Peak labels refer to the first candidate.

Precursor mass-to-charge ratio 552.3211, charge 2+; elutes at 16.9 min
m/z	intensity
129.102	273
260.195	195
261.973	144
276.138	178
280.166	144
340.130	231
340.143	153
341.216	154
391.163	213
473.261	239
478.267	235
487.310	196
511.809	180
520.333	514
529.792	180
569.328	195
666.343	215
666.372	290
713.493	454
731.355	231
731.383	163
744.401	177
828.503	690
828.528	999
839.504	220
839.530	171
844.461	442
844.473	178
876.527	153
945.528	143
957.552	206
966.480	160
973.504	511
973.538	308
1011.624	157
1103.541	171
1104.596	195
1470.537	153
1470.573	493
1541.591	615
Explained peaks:
260.20: y2
713.49: y6
828.53: y7
276.14: b2
391.16: b3
731.38: b6
844.46: b7
957.55: b8
129.10: y1-18
520.33: prec-64^2+
341.22: LLN internal
Call: M(ox)KDLLNLLK (90%)
Modified residues: oxidation on M1
Molecular formula: C49H90N12O14S
Monoisotopic mass: 1102.6420 Da
Precursor mass error: -13.0 ppm
Explained intensity: 35%
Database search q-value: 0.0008
Measured neutral mass: 1102.628 Da
Order not shown by the fragments: M1-K2, L4-N6

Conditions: Digestion enzyme: trypsin. Data were collected on Q Exactive HF.